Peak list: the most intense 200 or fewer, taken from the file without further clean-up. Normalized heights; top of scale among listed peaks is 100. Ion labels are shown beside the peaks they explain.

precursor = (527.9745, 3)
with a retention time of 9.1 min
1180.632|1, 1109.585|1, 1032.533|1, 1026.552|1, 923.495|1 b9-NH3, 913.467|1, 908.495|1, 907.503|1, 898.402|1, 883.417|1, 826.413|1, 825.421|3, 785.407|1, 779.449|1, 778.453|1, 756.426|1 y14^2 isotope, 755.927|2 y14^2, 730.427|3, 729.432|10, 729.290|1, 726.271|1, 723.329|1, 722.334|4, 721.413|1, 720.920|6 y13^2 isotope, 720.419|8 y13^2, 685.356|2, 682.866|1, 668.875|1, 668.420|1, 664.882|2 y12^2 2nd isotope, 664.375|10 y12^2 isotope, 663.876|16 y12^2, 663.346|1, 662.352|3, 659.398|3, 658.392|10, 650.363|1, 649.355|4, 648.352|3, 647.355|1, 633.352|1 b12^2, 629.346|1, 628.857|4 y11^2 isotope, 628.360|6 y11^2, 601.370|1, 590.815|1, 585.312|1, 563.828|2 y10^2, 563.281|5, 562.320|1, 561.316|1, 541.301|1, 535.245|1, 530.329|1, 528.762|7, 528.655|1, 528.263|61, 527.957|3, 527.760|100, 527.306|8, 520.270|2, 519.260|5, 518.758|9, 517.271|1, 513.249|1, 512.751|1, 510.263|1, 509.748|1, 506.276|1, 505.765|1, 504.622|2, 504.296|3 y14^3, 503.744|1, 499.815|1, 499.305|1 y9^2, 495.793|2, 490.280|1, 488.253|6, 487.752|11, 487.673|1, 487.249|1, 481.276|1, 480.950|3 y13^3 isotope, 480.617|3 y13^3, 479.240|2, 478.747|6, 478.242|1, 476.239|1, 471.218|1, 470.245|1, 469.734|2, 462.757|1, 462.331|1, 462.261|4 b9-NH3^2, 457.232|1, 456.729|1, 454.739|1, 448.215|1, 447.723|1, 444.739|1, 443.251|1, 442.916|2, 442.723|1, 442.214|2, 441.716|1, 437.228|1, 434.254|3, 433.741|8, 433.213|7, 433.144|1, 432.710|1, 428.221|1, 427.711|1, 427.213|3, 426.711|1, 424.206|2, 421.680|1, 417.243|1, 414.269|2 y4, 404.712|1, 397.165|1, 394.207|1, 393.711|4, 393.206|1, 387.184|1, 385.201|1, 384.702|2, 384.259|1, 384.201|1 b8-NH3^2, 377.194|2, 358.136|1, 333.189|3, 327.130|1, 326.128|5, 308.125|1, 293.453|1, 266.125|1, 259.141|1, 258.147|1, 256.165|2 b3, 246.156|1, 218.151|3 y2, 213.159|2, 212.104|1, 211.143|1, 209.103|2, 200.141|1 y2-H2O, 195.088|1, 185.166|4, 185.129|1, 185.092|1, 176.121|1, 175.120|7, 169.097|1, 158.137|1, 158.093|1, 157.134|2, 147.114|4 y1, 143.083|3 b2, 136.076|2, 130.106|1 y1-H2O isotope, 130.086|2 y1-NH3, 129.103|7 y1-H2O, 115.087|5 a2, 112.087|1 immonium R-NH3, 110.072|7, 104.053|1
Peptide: AALAEEKARVEPVAK (confident)
Modified residues: none | Chemical formula: C69H120N20O22 | Precursor error: +8.2 ppm | Share of listed intensity explained: 20% | Order not shown by the fragments: K7-E11
Another precursor seems to contribute: MGHAGAIIER [z=2] - y1 (175.120), b3 (326.128), b4 (397.165), y4 (530.329), y5 (601.370), y6 (658.392), y7 (729.432)

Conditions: The specimen is from Acididesulfobacillus acetoxydans. Experimental condition: strain: DSM 29876; material: cells; medium: anoxic basal medium with glycerol and yeast extract; time: mid-exponential phase; treatment: sulfate as electron acceptor (20 mM sulfate). Enzymatic digestion was performed using trypsin. Instrument: Orbitrap Exploris 480; fragmentation: HCD.